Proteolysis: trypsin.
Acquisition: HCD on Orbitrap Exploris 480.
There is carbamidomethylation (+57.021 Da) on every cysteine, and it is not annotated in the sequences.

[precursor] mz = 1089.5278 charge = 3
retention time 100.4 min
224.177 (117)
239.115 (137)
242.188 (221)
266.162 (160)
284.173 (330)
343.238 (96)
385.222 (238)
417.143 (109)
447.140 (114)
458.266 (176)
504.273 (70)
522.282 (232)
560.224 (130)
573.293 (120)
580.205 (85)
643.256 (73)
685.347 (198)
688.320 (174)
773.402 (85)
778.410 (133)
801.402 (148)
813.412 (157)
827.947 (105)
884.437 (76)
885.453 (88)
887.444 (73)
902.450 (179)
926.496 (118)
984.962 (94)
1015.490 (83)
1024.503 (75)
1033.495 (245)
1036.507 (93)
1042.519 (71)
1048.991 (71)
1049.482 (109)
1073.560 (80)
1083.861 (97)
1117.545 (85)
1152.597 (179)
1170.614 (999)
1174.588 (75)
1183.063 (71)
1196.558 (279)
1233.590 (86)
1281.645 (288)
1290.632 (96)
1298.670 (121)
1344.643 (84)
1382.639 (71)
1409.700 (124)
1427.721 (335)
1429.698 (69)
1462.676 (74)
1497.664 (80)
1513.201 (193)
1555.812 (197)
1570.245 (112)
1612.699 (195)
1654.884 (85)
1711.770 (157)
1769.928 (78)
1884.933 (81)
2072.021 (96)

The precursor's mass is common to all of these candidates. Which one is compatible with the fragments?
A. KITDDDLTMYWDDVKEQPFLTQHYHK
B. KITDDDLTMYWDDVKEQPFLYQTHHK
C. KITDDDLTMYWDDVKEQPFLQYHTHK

The answer is C.

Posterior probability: 99%
Peak identities:
284.173: y2
385.222: y3
522.282: y4
685.347: y5
813.412: y6
926.496: y7
1073.560: y8
1170.614: y9
1298.670: y10
1427.721: y11
1555.812: y12
778.410: y12²⁺
1654.884: y13
827.947: y13²⁺
1769.928: y14
885.453: y14²⁺
1884.933: y15
1117.545: y17²⁺
1183.063: y18²⁺
1233.590: y19²⁺
1462.676: y23²⁺
1513.201: y24²⁺
242.188: b2
343.238: b3
458.266: b4
573.293: b5
688.320: b6
801.402: b7
902.450: b8
1033.495: b9
1196.558: b10
1382.639: b11
1497.664: b12
1612.699: b13
1711.770: b14
984.962: b16²⁺
1048.991: b17²⁺
266.162: y2-H2O
504.273: y4-H2O
1152.597: y9-H2O
1281.645: y10-NH3
1409.700: y11-H2O
224.177: b2-H2O
884.437: b8-H2O
1015.490: b9-H2O
1083.861: prec-NH3³⁺
239.115: int. HT
417.143: int. WDD
447.140: int. TDDD
580.205: int. YWDD